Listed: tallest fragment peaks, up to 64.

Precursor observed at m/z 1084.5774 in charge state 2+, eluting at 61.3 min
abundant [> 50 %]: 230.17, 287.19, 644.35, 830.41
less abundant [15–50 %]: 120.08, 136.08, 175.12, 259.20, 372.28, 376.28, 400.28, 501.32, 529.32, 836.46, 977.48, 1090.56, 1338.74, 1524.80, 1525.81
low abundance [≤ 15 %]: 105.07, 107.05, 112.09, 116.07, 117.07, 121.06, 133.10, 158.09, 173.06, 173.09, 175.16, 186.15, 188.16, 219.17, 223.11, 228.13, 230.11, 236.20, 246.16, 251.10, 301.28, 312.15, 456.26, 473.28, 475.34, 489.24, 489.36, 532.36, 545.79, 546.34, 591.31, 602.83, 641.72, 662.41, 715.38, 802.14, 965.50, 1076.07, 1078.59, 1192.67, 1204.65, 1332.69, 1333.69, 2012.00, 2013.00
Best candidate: (tmt)-GLEDADFLLESYLNLAR, probability 0.99
Calculated monoisotopic mass: 2167.1364 Da
Error: +1.8 ppm
Explained intensity: 77%
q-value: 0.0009
Order not shown by the fragments: S11-L13, N14-L15
Assigned peaks: {"175.12": "y1+", "246.16": "y2+", "473.28": "y4+", "836.46": "y7+", "965.50": "y8+", "1078.59": "y9+", "1338.74": "y11+", "1524.80": "y13+", "287.19": "b1+", "400.28": "b2+", "529.32": "b3+", "644.35": "b4+", "715.38": "b5+", "830.41": "b6+", "977.48": "b7+", "1090.56": "b8+", "1332.69": "b10+", "158.09": "y1-NH3+", "456.26": "y4-NH3+", "259.20": "a1+", "372.28": "a2+", "501.32": "a3+", "1076.07": "precursor-NH3++", "223.11": "int. SY-CO", "228.13": "int. LN", "251.10": "int. SY", "112.09": "imm(R-NH3)", "120.08": "imm(F)", "136.08": "imm(Y)", "230.17": "cleaved tag", "1333.69": "b10+ 13C", "1525.81": "y13+ 13C"}

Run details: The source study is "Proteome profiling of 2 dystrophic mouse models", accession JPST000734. The analysed material came from Mus musculus. Recorded for this sample: strain: C57BL/6 background; material: tibialis anterior muscle; health: mixed: healthy and Duchenne muscular dystrophy models; multiplexed genotypes: wild type, mdx, mdx52 (3 mice each); fraction: IEF fraction 08. The digest was prepared with trypsin. The instrument was Q Exactive, and the fragmentation method was HCD.